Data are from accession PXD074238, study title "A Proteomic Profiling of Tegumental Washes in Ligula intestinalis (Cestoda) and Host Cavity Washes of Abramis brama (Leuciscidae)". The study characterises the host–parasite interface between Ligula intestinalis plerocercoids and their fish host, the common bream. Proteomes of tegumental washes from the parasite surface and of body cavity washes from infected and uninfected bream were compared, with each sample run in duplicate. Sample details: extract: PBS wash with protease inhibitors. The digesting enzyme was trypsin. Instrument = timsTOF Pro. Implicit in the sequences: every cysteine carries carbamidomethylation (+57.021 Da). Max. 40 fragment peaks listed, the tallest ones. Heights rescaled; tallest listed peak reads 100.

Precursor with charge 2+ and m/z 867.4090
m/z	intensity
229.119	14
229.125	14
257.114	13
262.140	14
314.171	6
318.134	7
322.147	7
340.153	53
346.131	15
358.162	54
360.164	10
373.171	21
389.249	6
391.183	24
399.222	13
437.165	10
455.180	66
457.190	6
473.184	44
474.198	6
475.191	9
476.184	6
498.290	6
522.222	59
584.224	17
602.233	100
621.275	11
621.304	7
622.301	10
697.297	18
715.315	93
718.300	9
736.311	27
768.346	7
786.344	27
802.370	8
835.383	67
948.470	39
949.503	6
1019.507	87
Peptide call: [+27.9949]-DLTDELALVDVMEDK
Match probability: 90%
Modified residues: formylation on the N-terminus
Elemental formula: C73H120N16O30S
Bond coverage: 11 of 14
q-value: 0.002
Peak identities: y2 = 262.140; y3 = 391.183; y4 = 522.222; y6 = 736.311; y7 = 835.383; y8 = 948.470; y9 = 1019.507; b2 = 257.114; b3 = 358.162; b4 = 473.184; b5 = 602.233; b6 = 715.315; b7 = 786.344; y3-H2O = 373.171; y6-H2O = 718.300; b3-H2O = 340.153; b4-H2O = 455.180; b5-H2O = 584.224; b6-H2O = 697.297; b7-H2O = 768.346; a2 = 229.119; internal ELA = 314.171; internal ALVD = 399.222